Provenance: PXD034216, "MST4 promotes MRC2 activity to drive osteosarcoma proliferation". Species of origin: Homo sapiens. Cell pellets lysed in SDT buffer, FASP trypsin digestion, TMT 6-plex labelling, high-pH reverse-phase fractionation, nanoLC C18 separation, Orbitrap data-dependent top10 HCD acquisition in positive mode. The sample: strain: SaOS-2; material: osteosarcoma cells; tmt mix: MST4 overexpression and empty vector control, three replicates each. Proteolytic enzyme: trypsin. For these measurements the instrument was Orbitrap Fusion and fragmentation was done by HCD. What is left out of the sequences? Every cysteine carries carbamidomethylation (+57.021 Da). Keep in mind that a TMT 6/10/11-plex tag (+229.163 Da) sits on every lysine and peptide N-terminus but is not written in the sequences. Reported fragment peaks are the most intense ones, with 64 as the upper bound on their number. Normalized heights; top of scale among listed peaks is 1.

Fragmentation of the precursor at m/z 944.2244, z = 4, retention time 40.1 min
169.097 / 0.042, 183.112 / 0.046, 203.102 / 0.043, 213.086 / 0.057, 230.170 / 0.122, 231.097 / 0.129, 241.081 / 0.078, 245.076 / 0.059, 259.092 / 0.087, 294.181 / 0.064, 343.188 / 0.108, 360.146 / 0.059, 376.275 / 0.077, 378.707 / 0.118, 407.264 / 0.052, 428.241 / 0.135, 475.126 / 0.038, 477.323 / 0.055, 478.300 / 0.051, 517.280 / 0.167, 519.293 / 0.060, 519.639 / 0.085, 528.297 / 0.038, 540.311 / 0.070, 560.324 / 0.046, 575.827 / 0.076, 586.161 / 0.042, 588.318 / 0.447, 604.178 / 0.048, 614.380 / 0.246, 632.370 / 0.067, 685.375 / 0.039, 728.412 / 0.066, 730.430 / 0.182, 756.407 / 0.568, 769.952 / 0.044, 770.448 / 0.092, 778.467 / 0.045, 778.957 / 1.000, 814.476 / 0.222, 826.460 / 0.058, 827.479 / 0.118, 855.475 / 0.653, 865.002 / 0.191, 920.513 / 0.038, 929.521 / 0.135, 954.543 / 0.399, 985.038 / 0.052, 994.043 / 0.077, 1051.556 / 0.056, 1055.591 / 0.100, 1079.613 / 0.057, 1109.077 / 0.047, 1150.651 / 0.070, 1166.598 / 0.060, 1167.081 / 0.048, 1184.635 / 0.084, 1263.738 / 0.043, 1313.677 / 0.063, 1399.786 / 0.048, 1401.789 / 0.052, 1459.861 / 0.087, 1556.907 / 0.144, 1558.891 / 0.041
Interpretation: GTEAPAVVTEEEDDDEETAPPVIAPRPDHTK
Match confidence: 99%
Other possibilities: none
PTMs: only the fixed ones | Bonds covered: 24 of 30 | Protein: Serine/threonine-protein kinase PAK 2 (PAK2, Q13177) | Species: Homo sapiens | Observed mass: 3772.868 Da | Order not fixed by the main ion series: G1-E3, E12-D13, P21-V22, P25-R26, P27-D28
Annotation:
778.957	y12^2
855.475	b7
756.407	b6
588.318	b4
954.543	b8
614.380	y3
814.476	y13^2
865.002	y14^2
730.430	y11^2
517.280	b3
1556.907	y12
929.521	y15^2
231.097	int(TE)
230.170	cleaved tag
827.479	a7
1055.591	b9
770.448	y12-NH3^2
259.092	int(EE)
1459.861	y11
519.639	y12^3
1184.635	b10
241.081	int(EE-H2O)
994.043	y16^2
376.275	y1
575.827	y8^2
540.311	y7^2
1150.651	y8
632.370	y9^2
728.412	a6
294.181	int(PPV)
1313.677	b11
245.076	int(ED)
826.460	y5
213.086	int(PD)
1079.613	y7
1051.556	y17^2
477.323	y2
407.264	int(PPVI)
985.038	y16-H2O^2
478.300	int(PPVIA)
1109.077	y18^2
560.324	a4
769.952	y12-H2O^2
203.102	int(TE-CO)
1263.738	y9
169.097	int(AP)
685.375	b5
920.513	y15-H2O^2
475.126	int(EDDD)